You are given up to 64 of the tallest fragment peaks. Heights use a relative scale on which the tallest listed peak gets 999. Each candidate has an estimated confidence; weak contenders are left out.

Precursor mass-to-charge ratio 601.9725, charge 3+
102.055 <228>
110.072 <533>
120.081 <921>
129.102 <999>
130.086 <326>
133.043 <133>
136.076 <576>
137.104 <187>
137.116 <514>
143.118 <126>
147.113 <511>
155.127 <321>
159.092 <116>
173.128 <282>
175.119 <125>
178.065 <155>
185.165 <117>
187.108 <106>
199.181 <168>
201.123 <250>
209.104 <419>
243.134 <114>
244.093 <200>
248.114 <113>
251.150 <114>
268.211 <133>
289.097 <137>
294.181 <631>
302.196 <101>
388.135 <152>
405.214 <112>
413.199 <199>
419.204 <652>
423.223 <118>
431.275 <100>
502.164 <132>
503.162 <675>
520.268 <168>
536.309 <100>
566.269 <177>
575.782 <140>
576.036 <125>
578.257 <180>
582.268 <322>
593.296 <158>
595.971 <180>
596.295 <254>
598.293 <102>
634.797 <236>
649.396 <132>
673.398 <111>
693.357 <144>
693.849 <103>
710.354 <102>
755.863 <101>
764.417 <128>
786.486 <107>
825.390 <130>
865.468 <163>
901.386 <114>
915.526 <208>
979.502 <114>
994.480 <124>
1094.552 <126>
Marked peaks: 129.102 = y1-H2O | 120.081 = immonium F | 419.204 = b3 | 294.181 = y2 | 136.076 = immonium Y | 147.113 = y1 | 130.086 = y1-NH3 | 582.268 = b4 | 596.295 = precursor-NH3 3+ | 634.797 = b10 2+ | 102.055 = immonium E | 413.199 = b6 2+ | 595.971 = precursor-H2O 3+ | 578.257 = b9 2+ | 865.468 = y7 | 693.357 = y11 2+ | 649.396 = y5 | 825.390 = b6 | 764.417 = y6 | 423.223 = y3 | 243.134 = internal IE | 979.502 = y8 | 405.214 = y3-H2O | 710.354 = b5 | 755.863 = b12 2+ | 536.309 = y4
Candidate: RFN[+0.9840]YKDNTDLIEFK (confidence 99%)
Monoisotopic mass: 1802.8839 Da
Explained intensity: 52%
Bond coverage: 11 of 13
From protein: Arylamine N-acetyltransferase 1 (NAT1, P18440)

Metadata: The biological source of the sample is Homo sapiens. The proteins underwent trypsin digestion. Fragmentation was done with HCD.